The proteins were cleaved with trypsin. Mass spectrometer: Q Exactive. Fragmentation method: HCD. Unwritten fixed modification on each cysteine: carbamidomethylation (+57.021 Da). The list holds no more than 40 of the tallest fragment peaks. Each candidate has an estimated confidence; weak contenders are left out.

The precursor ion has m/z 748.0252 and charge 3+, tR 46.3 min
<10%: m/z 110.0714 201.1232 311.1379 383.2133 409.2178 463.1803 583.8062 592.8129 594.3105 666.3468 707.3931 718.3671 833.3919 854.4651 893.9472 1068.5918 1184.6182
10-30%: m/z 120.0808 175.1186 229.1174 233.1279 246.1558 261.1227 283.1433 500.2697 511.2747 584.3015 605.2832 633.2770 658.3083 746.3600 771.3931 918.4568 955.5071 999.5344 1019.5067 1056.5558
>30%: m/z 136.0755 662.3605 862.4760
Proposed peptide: LDYPYSDQQLTFLM[Oxidation]QHAR
Match confidence: near certain
Alternatives: none
PTMs: oxidation on M14
Chemical formula: C100H148N26O31S
Calculated mass: 2241.0525 Da
Error: +0.6 ppm
Backbone bonds with an ion: 9 of 17
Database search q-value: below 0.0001
Neutral mass: 2241.054 Da
Order taken from the database: L1-D2, Y3-L10
Ion assignments: 110.0714: imm. H, 120.0808: imm. F, 136.0755: imm. Y, 175.1186: y1, 201.1232: a2, 229.1174: b2, 246.1558: y2, 383.2133: y3, 463.1803: int PYSD, 511.2747: y4, 594.3105: y5-CH4SO, 658.3083: y5, 707.3931: y6-CH4SO, 771.3931: y6, 854.4651: y7-CH4SO, 918.4568: y7, 955.5071: y8-CH4SO, 1019.5067: y8, 1068.5918: y9-CH4SO